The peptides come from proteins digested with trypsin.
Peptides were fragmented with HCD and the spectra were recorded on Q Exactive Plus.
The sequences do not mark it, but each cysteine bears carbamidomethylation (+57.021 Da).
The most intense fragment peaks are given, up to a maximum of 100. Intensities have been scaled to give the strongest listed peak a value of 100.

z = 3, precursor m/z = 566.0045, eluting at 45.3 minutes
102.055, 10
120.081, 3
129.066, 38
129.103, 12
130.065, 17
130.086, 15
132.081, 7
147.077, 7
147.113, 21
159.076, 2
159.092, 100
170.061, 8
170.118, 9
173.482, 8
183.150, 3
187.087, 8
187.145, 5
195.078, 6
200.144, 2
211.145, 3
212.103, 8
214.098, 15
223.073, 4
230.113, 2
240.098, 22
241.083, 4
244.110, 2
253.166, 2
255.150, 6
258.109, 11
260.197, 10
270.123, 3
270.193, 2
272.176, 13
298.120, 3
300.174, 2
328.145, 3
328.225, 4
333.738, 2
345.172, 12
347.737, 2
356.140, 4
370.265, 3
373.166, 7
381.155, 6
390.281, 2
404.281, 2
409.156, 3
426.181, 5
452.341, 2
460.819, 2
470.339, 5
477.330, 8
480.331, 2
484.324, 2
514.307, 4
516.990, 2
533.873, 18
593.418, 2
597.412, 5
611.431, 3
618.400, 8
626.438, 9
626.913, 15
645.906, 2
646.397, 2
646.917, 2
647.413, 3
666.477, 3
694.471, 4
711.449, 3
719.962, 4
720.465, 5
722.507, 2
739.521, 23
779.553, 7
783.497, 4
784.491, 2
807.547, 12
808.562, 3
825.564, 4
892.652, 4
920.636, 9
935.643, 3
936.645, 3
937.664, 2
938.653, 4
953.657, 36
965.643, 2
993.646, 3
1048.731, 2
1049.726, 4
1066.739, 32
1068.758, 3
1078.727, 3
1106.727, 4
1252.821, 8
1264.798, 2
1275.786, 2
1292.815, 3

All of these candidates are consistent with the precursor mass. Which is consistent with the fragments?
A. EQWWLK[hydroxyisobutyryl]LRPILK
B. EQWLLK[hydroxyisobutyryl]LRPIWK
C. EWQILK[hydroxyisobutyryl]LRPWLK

The answer is A. Series b and y, matched ions: 14 for A, 5 for B and 4 for C.

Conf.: probable
Peaks accounted for:
ion	m/z
W immonium	159.09
y7	953.66
y8	1066.74
y6	739.52
b2-18	240.10
y1	147.11
y8^2+	533.87
y9^2+	626.91
y1-17	130.09
WL-28 internal	272.18
y1-18	129.10
WW-28 internal	345.17
b2	258.11
a1	102.06
y2	260.20
y5	626.44
y7^2+	477.33
y9-17^2+	618.40
y9	1252.82
WW internal	373.17
y4	470.34
b3-18	426.18
LK[hydroxyisobutyryl]LR internal	597.41
y3^2+	187.15
WLK[hydroxyisobutyryl] internal	514.31
LK[hydroxyisobutyryl] internal	328.23
b2-17	241.08
PI-28 internal	183.15
y6^2+	370.27
PI internal	211.15
a2	230.11
LR internal	270.19
WL internal	300.17
LRPI internal	480.33
K[hydroxyisobutyryl]LR internal	484.32